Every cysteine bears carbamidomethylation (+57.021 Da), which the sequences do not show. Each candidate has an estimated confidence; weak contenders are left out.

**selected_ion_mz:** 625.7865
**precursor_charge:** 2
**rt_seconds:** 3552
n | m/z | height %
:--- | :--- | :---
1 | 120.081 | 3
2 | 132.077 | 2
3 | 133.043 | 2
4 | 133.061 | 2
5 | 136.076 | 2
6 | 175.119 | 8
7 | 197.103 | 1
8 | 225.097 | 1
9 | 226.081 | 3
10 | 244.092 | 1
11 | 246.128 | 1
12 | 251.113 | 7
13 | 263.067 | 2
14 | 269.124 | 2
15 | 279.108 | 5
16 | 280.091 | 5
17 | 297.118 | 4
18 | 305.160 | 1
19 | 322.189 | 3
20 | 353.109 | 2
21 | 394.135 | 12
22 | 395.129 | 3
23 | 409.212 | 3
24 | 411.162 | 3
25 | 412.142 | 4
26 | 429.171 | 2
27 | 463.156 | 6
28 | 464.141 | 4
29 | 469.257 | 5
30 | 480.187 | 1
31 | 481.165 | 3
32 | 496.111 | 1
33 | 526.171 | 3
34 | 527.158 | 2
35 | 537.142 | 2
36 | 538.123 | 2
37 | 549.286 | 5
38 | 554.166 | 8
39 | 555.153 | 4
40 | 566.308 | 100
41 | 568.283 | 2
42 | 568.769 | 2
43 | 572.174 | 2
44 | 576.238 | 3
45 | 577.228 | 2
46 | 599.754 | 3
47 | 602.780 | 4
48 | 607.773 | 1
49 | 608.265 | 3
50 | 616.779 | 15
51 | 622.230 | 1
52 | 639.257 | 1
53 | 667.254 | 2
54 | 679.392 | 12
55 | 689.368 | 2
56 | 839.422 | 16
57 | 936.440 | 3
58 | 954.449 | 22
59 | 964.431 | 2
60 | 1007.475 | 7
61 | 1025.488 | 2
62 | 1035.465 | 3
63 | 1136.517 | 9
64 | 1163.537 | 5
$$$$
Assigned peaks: y1 at 175.12 | y2 at 322.19 | y3 at 469.26 | y4 at 566.31 | y5 at 679.39 | y6 at 839.42 | y7 at 954.45 | y8 at 1025.49 | y9 at 1136.52 | y9(2+) at 568.77 | b2 at 226.08 | b3 at 297.12 | b4 at 412.14 | b5 at 572.17 | y2-NH3 at 305.16 | y4-NH3 at 549.29 | y7-H2O at 936.44 | y8-H2O at 1007.48 | b3-H2O at 279.11 | b3-NH3 at 280.09 | b4-H2O at 394.14 | b5-H2O at 554.17 | b5-NH3 at 555.15 | b6-H2O at 667.25 | a3 at 269.12 | precursor-H2O(2+) at 616.78 | Imm-F at 120.08 | Imm-C(cam) at 133.04
Peptide: NQ(-17.03)ADCIPFFR
Confidence: possible, 40%
Next best: N(-17.03)QADCIPFFR (unlikely, 35%)
Same sequence; the site is what is uncertain.
Neutral mass: 1249.558 Da

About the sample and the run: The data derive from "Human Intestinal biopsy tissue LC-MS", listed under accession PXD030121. This sample is of Homo sapiens origin. The sample: material: colon biopsy tissue; clinical group: severe ulcerative colitis; treatment: none (no infliximab history). Protease: trypsin. Run on Orbitrap Exploris 480, fragmented with HCD.